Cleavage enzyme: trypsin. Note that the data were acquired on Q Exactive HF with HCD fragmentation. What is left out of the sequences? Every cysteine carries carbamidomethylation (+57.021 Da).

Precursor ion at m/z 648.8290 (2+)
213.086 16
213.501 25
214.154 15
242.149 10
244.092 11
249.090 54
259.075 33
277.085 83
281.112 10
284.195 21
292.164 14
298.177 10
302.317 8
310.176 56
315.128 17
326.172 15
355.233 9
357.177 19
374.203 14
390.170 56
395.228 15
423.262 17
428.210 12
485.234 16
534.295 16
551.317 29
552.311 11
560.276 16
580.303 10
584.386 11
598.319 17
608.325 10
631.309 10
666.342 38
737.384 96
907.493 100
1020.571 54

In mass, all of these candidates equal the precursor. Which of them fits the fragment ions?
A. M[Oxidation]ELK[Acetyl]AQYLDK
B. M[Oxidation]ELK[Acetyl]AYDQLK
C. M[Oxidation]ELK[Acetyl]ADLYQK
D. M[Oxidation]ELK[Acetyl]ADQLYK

It is D, M[Oxidation]ELK[Acetyl]ADQLYK.

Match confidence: 0.99
Annotation: 213.09 is b2-CH4SO | 214.15 is internal-K[Acetyl]A-CO | 242.15 is internal-K[Acetyl]A | 244.09 is internal-DQ | 249.09 is a2 | 259.08 is b2-H2O | 277.09 is b2 | 284.20 is internal-LK[Acetyl] | 292.16 is y2-H2O | 310.18 is y2 | 315.13 is internal-ADQ | 326.17 is b3-CH4SO | 355.23 is internal-LK[Acetyl]A | 357.18 is internal-K[Acetyl]AD | 390.17 is b3 | 423.26 is y3 | 428.21 is internal-ADQL | 485.23 is b8-H2O++ | 534.30 is y4-NH3 | 551.32 is y4 | 560.28 is b4 | 631.31 is b5 | 666.34 is y5 | 737.38 is y6 | 907.49 is y7 | 1020.57 is y8